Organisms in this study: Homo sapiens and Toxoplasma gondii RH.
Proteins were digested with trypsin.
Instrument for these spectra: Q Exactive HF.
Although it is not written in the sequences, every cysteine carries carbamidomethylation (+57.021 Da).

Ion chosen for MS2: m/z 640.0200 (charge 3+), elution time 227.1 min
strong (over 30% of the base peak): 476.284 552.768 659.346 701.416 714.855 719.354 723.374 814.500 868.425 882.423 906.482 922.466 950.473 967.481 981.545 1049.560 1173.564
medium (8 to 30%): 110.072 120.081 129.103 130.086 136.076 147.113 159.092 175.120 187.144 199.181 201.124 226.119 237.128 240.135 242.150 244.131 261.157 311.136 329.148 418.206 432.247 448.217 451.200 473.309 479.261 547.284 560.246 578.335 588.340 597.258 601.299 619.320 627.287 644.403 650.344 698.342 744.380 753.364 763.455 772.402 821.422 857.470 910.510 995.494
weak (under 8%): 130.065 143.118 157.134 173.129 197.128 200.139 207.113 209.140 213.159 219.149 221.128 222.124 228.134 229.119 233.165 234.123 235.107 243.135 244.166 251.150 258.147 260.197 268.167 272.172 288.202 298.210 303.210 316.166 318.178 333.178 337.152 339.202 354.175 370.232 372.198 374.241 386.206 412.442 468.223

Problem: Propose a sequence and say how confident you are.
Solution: (pyro)-QKNNETAVVHLLDVLNK (confidence 0.99)

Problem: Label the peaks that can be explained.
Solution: 110.072 [imm. H], 129.103 [y1-18], 130.086 [y1-17], 147.113 [y1], 222.124 [b2-18], 240.135 [b2], 244.131 [y2-17], 261.157 [y2], 337.152 [b3-17], 354.175 [b3], 374.241 [y3], 451.200 [b4-17], 468.223 [b4], 473.309 [y4], 476.284 [y8^2], 479.261 [int HLLD], 552.768 [b10^2], 588.340 [y5], 597.258 [b5], 701.416 [y6], 714.855 [b13-17^2], 723.374 [b13^2], 814.500 [y7], 868.425 [b8], 950.473 [b9-17], 967.481 [b9]